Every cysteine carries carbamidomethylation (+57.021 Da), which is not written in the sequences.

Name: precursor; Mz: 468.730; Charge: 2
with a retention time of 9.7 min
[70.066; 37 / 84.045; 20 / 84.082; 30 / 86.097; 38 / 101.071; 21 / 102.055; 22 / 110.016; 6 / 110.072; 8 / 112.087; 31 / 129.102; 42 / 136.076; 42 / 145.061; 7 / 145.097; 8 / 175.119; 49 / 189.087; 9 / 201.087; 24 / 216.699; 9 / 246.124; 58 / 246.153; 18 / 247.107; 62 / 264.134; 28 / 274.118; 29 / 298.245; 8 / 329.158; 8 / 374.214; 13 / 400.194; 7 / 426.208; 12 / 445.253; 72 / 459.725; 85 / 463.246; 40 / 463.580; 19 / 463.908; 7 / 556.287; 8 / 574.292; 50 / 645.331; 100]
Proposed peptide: QYAEAQAR
Posterior probability: 0.99
Modified residues: none
Formula: C39H61N13O14
Calculated monoisotopic mass: 935.4461 Da
Annotation:
  645.331 y6
  459.725 precursor-H2O^2+
  445.253 y4
  574.292 y5
  175.119 y1
  136.076 imm. Y
  112.087 imm. R-NH3
  274.118 b2-H2O
  264.134 a2
  201.087 int(AE)
  102.055 imm. E
  101.071 a1
  84.045 imm. E-H2O
  246.153 y2
  374.214 y3
  556.287 y5-H2O

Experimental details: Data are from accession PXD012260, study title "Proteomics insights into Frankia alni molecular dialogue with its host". Taxon: Frankia alni ACN14a. Proteomic profiling of the nitrogen-fixing actinobacterium Frankia alni ACN14a to define proteins involved in its molecular dialogue with its actinorhizal plant host. Conditions of this sample: strain: ACN14a. The protease here was trypsin. The experiment used Q Exactive as its mass spectrometer.